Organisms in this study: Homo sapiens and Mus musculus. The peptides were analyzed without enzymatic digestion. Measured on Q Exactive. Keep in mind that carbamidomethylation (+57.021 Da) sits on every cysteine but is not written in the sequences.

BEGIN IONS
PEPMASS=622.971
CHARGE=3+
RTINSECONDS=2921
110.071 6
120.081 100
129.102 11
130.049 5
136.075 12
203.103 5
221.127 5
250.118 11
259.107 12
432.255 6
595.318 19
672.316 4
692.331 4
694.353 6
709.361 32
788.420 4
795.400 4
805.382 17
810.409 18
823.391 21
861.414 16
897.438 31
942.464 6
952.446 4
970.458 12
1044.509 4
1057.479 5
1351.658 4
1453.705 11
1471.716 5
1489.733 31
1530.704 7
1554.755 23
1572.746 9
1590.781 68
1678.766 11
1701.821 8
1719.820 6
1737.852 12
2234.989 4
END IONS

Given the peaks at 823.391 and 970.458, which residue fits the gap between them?
The match is phenylalanine (F): gap 147.067, residue mass 147.068.

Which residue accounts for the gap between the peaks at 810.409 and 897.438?
The gap equals 87.029 and corresponds to serine (S), which has a residue mass of 87.032.

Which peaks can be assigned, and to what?
432.26: y4; 595.32: y5 +Y; 709.36: y6 +N; 810.41: y7 +T; 897.44: y8 +S; 1044.51: y9 +F; 1489.73: y13; 1590.78: y14 +T; 1737.85: y15 +F; 130.05: b1 +(+42.01)-S; 823.39: b7; 970.46: b8 +F; 1678.77: b14; 692.33: y6-NH3; 1471.72: y13-H2O; 259.11: b2-H2O; 805.38: b7-H2O; 952.45: b8-H2O; 795.40: a7; 942.46: a8; 203.10: internal TT; 120.08: imm. F; 136.08: imm. Y

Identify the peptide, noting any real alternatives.
(+42.01)-SFTTRSTFSTNYRSLG
Confidence: 99%

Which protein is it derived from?
Keratin, type I cytoskeletal 18 (KRT18, P05783, Homo sapiens), residues 2 to 17.

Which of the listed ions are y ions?
y4, y5, y6, y7, y8, y9, y13, y14 and y15.